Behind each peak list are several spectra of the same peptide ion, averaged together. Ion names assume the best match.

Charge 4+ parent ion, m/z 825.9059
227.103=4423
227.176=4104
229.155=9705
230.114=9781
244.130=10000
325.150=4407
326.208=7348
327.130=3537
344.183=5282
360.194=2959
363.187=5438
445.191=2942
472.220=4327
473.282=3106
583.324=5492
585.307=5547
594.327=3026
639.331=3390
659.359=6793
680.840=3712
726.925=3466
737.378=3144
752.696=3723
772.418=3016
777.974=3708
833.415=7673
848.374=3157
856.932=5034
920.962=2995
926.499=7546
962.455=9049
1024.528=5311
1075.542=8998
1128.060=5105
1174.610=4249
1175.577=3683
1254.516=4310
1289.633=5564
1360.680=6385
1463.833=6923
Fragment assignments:
- y3, 363.19
- y5, 639.33
- y7, 833.42
- y8, 962.46
- y9, 1075.54
- y10, 1174.61
- y11, 1289.63
- y12, 1360.68
- y12++, 680.84
- y13++, 737.38
- y20++, 1128.06
- y15-NH3++, 856.93
- y16-NH3++, 920.96
- b4-NH3, 325.15
- b5-NH3, 472.22
- b6-NH3, 585.31
- PDN internal, 327.13
- TDLD internal, 445.19
What it could be:
* GNLGFLTDLDPDNAQQQLADVLEGHYISEK | 90%
Modified residues: none
Formula: C144H222N38O51
Calculated mass: 3299.5946 Da
Matched intensity: 44%
Backbone bonds with an ion: 10 of 29
Source protein: NAD kinase (nadK, P0A7B3)
Protein's organism: Escherichia coli

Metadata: The sample was taken from Escherichia coli. Method used for fragmentation: HCD.